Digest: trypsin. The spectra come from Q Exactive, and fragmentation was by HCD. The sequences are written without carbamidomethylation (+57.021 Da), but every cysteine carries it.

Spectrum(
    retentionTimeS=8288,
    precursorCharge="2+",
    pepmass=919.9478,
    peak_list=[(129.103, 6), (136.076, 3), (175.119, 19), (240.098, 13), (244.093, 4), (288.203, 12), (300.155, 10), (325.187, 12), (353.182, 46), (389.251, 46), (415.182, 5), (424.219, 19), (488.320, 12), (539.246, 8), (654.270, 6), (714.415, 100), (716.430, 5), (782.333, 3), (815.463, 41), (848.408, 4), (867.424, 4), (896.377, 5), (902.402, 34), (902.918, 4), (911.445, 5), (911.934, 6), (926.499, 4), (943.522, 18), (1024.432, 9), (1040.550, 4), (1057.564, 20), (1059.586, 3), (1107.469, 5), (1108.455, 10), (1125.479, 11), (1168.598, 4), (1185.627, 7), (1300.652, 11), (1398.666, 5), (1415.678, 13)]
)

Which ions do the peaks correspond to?
175.119 (y1 +R), 288.203 (y2 +L), 389.251 (y3 +T), 488.320 (y4 +V), 714.415 (y6 +PE), 815.463 (y7 +T), 943.522 (y8 +Q), 1057.564 (y9 +N), 1185.627 (y10 +Q), 1300.652 (y11 +D), 1415.678 (y12 +D), 240.098 (b2 +[Gln->pyro-Glu]-QQ), 353.182 (b3 +L), 424.219 (b4 +A), 539.246 (b5 +D), 654.270 (b6 +D), 782.333 (b7 +Q), 896.377 (b8 +N), 1024.432 (b9 +Q), 1125.479 (b10 +T), 926.499 (y8-NH3), 1168.598 (y10-NH3), 1107.469 (b10-H2O), 1108.455 (b10-NH3), 325.187 (a3), 244.093 (int. DQ), 300.155 (int. LAD), 415.182 (int. LADD)

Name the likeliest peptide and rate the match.
[Gln->pyro-Glu]-QQLADDQNQTPEVTLR
Confidence in the match: confident

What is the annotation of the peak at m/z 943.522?
The identity of the m/z 943.522 peak is y8: the last 8 residues (QTPEVTLR), charge 1+.